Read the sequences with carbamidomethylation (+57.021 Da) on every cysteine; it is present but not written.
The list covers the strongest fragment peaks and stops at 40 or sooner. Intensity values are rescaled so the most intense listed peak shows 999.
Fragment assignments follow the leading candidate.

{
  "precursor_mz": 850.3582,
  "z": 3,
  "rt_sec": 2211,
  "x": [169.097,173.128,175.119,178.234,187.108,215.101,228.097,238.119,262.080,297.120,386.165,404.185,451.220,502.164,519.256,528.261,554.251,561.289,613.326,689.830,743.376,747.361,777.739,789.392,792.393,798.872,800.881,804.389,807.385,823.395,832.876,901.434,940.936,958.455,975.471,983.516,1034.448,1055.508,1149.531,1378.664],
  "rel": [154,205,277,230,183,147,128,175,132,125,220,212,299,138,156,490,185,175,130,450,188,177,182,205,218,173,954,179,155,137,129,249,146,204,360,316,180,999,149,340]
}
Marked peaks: 169.097 -> internal-AP; 175.119 -> y1; 187.108 -> internal-SV; 386.165 -> b5-H3PO4; 451.220 -> y9++; 519.256 -> y11-H2O++; 528.261 -> y11++; 554.251 -> b7-H3PO4; 689.830 -> y14++; 747.361 -> y7; 804.389 -> y8; 901.434 -> y9; 958.455 -> y10; 1055.508 -> y11; 1378.664 -> y14
Best hit: S(+79.97)SGTAPAPAS(+79.97)PSPPEPGPGGEAESVR
Estimated probability: 20%
Competing matches: SS(+79.97)GTAPAPAS(+79.97)PSPPEPGPGGEAESVR (confidence 20%); SSGT(+79.97)APAPAS(+79.97)PSPPEPGPGGEAESVR (confidence 20%); S(+79.97)SGTAPAPASPS(+79.97)PPEPGPGGEAESVR (confidence 10%); another sequence or form (confidence 30%)
The fragments leave the site open.
Measured neutral mass: 2548.053 Da

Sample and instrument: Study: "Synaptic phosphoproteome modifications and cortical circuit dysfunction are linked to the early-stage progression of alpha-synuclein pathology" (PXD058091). The sample analysed here came from Mus musculus. Experimental condition: strain: C57; material: sensorimotor cortex homogenate; treatment: alpha-synuclein preformed fibrils; time: 3 months post-injection; extract: phosphopeptide enrichment (PolyMAC). Enzymatic digestion was performed using trypsin. Instrument: Orbitrap Fusion Lumos, HCD.